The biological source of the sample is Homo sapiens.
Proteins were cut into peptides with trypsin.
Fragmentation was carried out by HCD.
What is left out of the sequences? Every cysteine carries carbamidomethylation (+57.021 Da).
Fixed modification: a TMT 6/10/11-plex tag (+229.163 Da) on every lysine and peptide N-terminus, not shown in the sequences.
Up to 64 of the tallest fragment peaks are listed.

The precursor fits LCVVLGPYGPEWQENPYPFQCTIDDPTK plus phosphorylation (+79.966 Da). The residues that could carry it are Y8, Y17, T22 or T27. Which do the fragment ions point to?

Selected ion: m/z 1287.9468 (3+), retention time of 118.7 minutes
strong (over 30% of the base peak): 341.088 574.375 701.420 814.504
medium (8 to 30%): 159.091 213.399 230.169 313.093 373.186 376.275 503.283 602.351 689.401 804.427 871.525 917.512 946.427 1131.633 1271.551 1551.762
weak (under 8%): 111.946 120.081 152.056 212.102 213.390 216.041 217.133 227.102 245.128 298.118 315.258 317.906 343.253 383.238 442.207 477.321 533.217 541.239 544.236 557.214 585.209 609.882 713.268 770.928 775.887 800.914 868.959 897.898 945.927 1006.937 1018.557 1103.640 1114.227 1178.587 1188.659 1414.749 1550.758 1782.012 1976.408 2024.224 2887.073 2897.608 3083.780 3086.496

Placement on Y17 fits y11++ at 775.887, y7+ at 1018.557 and y11+ at 1550.758; placement on T22 does not. Y17 fits y13++ at 945.927, b8+ at 1131.633 and b9+ at 1188.659; the alternative, Y8, fails to. Looking at y3+ at 574.375, y4+ at 689.401 and y5+ at 804.427, the match is with Y17, not with T27. Site = Y17; peptide = LCVVLGPYGPEWQENPY[Phospho]PFQCTIDDPTK.

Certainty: 0.99
Peak assignments: 376.275 -> y1+; 477.321 -> y2+; 574.375 -> y3+; 689.401 -> y4+; 804.427 -> y5+; 917.512 -> y6+; 1018.557 -> y7+; 1178.587 -> y8+; 1550.758 -> y11+; 775.887 -> y11++; 945.927 -> y13++; 343.253 -> b1+; 503.283 -> b2+; 602.351 -> b3+; 701.420 -> b4+; 814.504 -> b5+; 871.525 -> b6+; 1131.633 -> b8+; 1188.659 -> b9+; 1414.749 -> b11+; 315.258 -> a1+; 1103.640 -> a8+; 212.102 -> int. NP; 217.133 -> int. PF-CO; 227.102 -> int. PE; 245.128 -> int. PF; 313.093 -> int. PY[Phospho]-CO; 341.088 -> int. PY[Phospho]; 373.186 -> int. PFQ; 533.217 -> int. PFQC; 541.239 -> int. PEWQ; 544.236 -> int. PYGPE; 585.209 -> int. PY[Phospho]PF; 713.268 -> int. PY[Phospho]PFQ; 120.081 -> immonium F; 159.091 -> immonium W; 216.041 -> immonium Y(ph); 230.169 -> intact tag; 946.427 -> y13++ isotope; 1551.762 -> y11+ isotope